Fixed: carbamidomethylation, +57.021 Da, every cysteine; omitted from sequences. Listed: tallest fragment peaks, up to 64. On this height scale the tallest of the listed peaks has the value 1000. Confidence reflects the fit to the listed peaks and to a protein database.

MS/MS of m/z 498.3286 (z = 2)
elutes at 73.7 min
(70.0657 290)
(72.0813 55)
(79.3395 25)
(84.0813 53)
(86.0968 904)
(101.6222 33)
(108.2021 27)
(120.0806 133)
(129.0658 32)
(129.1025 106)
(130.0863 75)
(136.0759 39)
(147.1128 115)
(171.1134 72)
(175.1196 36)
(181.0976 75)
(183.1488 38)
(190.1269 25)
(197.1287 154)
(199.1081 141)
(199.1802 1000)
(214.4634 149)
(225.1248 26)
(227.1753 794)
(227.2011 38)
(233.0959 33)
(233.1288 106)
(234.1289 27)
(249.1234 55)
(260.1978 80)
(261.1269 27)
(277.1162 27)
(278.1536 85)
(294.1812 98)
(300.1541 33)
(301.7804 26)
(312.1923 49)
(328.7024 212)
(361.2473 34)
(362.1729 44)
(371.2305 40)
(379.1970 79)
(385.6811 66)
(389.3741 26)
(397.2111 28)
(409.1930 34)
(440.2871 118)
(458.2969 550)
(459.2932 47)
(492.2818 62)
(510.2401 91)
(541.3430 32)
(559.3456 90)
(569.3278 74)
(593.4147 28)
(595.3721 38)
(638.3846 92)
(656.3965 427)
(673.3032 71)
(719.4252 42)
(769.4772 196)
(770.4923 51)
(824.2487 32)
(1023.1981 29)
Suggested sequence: LLLPTPTIK
Estimated confidence: 0.99
Calculated mass: 994.6427 Da
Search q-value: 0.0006
Source protein: Cell division cycle and apoptosis regulator protein 1 (Ccar1, Q8CH18)
Precursor neutral mass: 994.643 Da
Order not fixed by the main ion series: none
Peak assignments:
y1 +K	147.1128
y2 +I	260.1978
y3 +T	361.2473
y4 +P	458.2969
y5 +T	559.3456
y6 +P	656.3965
y6^2	328.7024
y7 +L	769.4772
b2 +LL	227.1753
y1-H2O	129.1025
y1-NH3	130.0863
y4-H2O	440.2871
y6-H2O	638.3846
a2	199.1802
int PT-CO	171.1134
int PT-H2O	181.0976
int PT	199.1081
int LPT-H2O	294.1812
int TPT	300.1541
int LPT	312.1923
int PTPT	397.2111
immonium P	70.0657
immonium K-NH3	84.0813
immonium L/I	86.0968

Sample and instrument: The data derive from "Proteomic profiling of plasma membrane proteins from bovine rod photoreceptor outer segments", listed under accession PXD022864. Organisms in this study: Bos taurus and Mus musculus. The sample: material: retina serial section; section number: 6. enzyme=trypsin. Instrument used: Q Exactive HF. Fragmentation used: HCD.